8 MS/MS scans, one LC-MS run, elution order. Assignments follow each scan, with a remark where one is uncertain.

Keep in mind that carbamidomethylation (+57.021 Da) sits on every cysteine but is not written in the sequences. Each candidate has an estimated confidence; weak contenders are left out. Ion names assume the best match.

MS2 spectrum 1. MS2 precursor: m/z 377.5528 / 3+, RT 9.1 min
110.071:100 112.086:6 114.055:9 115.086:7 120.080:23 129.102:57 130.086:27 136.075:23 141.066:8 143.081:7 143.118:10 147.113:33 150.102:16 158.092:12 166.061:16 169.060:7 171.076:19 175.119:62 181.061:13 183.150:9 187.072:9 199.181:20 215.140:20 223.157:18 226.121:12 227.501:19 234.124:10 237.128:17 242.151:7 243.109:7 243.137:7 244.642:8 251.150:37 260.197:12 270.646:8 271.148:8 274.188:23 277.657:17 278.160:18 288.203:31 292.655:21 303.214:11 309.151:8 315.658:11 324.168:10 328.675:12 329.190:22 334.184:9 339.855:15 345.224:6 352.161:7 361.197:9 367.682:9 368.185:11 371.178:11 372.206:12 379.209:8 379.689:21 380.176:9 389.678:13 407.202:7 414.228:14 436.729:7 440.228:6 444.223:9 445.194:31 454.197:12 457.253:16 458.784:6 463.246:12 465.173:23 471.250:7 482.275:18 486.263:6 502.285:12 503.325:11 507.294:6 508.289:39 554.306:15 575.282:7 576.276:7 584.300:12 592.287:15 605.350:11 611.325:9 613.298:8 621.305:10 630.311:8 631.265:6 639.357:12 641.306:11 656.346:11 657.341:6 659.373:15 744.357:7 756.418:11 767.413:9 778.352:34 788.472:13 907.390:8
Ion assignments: 175.119: y1+ +R, 288.203: y2+ +L, 554.306: y4+ +HE, 277.657: y4++, 611.325: y5+ +G, 251.150: b2+ +HL, 158.092: y1-NH3+, 223.157: a2+, 110.071: imm H, 112.086: imm R-NH3
Putative IDs:
- HLLRGHELR, 0.75

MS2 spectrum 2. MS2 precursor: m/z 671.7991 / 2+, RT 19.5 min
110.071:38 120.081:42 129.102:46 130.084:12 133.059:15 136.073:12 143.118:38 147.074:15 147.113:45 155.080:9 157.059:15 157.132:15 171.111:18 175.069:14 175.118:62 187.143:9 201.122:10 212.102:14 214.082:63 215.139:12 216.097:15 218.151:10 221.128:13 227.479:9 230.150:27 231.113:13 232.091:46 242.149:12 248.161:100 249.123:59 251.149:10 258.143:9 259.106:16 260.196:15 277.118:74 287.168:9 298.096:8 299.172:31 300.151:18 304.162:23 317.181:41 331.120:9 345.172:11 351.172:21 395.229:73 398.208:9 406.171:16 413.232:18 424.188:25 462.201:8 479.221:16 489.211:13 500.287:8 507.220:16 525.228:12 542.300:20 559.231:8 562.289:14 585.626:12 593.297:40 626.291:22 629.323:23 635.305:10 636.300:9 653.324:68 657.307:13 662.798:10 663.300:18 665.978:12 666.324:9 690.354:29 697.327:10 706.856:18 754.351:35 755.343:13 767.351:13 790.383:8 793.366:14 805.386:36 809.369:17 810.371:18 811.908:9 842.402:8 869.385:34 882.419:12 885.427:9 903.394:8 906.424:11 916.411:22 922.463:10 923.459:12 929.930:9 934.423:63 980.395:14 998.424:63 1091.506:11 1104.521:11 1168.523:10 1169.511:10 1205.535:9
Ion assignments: none
Putative IDs: no peptide assigned

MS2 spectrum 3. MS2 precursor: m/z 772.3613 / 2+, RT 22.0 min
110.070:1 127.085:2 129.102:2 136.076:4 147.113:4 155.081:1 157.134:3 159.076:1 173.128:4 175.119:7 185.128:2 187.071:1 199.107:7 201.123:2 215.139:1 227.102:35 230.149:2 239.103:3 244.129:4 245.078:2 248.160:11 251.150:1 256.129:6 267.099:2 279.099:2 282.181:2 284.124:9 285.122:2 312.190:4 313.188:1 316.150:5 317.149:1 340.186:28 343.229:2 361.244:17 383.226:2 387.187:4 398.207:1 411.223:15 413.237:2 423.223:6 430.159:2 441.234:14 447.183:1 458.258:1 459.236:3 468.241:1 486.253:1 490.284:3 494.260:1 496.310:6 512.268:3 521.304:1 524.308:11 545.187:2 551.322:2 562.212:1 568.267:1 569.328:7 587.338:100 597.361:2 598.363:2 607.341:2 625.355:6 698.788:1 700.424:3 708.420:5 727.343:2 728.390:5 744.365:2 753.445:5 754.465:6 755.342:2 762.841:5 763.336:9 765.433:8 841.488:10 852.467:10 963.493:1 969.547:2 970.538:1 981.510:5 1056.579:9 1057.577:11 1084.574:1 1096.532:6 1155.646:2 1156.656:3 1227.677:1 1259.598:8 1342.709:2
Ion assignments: none
Putative IDs: unidentified

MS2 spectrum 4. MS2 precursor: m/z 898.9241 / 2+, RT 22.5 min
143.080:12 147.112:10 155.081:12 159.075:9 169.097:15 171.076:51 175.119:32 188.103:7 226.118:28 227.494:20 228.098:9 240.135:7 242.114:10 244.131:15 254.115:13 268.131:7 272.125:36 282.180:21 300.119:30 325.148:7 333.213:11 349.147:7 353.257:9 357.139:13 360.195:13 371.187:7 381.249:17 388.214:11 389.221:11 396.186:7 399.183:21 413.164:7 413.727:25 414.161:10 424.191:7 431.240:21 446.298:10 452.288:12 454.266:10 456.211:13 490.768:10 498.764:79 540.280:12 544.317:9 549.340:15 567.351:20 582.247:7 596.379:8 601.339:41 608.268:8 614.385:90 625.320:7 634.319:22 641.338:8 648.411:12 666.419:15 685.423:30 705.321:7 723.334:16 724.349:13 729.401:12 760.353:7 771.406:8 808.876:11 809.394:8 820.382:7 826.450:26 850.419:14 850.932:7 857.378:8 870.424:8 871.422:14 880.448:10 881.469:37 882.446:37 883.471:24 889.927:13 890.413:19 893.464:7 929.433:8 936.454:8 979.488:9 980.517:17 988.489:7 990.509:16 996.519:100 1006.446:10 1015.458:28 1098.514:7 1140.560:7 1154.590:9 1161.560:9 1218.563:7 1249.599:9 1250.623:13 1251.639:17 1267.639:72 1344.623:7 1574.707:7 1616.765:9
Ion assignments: none
Putative IDs: no confident match

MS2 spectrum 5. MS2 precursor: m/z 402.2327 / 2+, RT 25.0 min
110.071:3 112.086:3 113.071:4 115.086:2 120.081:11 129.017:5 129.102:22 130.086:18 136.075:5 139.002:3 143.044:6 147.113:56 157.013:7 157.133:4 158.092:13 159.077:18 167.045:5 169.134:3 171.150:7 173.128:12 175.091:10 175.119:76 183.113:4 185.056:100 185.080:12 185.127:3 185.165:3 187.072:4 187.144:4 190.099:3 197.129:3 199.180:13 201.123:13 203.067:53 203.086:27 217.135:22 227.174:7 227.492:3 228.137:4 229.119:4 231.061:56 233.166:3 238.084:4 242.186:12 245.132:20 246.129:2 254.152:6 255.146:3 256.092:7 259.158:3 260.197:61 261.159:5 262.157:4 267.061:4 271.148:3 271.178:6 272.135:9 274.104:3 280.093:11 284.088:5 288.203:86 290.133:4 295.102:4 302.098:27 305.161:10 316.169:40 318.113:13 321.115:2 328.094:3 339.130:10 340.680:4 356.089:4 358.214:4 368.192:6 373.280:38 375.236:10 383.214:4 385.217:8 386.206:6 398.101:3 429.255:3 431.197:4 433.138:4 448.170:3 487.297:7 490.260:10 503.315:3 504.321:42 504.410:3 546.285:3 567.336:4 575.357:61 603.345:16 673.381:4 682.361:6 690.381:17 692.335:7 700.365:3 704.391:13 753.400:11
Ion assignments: 175.119: y1+ +R, 288.203: y2+ +L, 375.236: y3+ +S, 490.260: y4+ +D, 603.345: y5+ +L, 704.391: y6+ +T, 201.123: b2+ +VT, 158.092: y1-NH3+, 271.178: y2-NH3+, 183.113: b2-H2O+, 173.128: a2+, 112.086: imm R-NH3
Putative IDs:
- VTLDSLR, 0.90
Apparently also in the isolation window: DDAMLLK (2+), giving 147.113: y1+, 231.061: b2+, 260.197: y2+, 302.098: b3+, 373.280: y3+, 433.138: b4+, 504.321: y4+, 575.357: y5+, 690.381: y6+

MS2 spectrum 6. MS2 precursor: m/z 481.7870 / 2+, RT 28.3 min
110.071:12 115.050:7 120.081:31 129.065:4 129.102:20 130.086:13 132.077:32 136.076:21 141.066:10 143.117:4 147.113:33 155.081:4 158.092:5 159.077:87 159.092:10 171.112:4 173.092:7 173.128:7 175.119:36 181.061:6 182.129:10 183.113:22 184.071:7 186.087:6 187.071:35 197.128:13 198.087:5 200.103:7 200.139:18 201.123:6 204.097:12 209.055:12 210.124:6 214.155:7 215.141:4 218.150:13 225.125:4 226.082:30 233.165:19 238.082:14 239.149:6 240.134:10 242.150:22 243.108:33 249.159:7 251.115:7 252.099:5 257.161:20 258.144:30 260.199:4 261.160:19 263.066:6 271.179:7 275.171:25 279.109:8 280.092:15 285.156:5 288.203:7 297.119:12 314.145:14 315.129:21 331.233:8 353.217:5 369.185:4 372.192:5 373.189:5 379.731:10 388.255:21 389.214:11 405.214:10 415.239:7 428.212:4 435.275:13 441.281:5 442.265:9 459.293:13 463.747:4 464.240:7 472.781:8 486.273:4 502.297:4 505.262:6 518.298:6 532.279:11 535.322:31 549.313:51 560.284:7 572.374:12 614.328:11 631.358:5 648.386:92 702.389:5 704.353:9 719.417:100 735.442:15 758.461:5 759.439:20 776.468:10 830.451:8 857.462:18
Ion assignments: 147.113: y1+ +K, 218.150: y2+ +A, 331.233: y3+ +L, 459.293: y4+ +Q, 572.374: y5+ +I, 735.442: y6+ +Y, 129.102: y1-H2O+, 130.086: y1-NH3+, 201.123: y2-NH3+, 441.281: y4-H2O+, 442.265: y4-NH3+, 210.124: b2-H2O+, 373.189: b3-H2O+, 486.273: b4-H2O+, 614.328: b5-H2O+, 200.139: a2+, 472.781: parent-H2O++, 136.076: imm Y
Putative IDs:
- QVYIQLAK, 0.90
Apparently also in the isolation window: NQAVNFLR (2+), giving 175.119: y1+, 243.108: b2+, 288.203: y2+, 314.145: b3+, 435.275: y3+, 549.313: y4+, 648.386: y5+, 719.417: y6+

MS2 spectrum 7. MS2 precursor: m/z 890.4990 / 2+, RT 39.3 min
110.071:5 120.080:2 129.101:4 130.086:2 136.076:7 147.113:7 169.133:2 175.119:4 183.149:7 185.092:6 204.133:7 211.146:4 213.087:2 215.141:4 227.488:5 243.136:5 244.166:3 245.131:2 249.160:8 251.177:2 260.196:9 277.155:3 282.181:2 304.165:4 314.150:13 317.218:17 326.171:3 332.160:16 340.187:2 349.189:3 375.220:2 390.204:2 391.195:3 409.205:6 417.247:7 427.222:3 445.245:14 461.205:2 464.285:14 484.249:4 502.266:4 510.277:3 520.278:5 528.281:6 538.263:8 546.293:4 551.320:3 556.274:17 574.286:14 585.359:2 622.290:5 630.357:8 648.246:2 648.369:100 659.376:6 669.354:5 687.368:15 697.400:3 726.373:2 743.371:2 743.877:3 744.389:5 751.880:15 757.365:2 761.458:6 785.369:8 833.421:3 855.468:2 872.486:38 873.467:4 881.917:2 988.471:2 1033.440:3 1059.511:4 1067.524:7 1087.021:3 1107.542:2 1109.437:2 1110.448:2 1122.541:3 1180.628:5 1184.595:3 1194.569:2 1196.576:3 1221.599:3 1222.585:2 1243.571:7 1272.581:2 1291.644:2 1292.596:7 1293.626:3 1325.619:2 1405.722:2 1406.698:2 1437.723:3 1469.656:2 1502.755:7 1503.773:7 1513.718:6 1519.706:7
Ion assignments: none
Putative IDs: none found

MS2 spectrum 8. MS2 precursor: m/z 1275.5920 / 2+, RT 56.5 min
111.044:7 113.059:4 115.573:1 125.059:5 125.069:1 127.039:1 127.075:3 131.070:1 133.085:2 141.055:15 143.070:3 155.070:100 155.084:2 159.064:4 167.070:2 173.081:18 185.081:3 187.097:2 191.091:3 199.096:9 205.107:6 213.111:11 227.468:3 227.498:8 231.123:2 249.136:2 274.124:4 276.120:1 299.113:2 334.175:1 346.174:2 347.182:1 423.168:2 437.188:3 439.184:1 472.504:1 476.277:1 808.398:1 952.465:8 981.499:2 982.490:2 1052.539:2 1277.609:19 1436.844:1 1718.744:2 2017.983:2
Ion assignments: none
Putative IDs: unidentified

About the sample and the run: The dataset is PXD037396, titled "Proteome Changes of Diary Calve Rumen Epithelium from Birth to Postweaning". Sample source (organism): Bos taurus. The study follows how the rumen epithelium of dairy calves changes in protein make-up from birth to after weaning. Male Holstein calves were sampled at day 0, 30, 60 and 90 of age, five per age. Their rumen epithelium was profiled by label-free shotgun proteomics. The sample: strain: Holstein; material: rumen epithelium. Proteins were cut into peptides with trypsin. The measurements used Q Exactive HF as the mass spectrometer and HCD for fragmentation.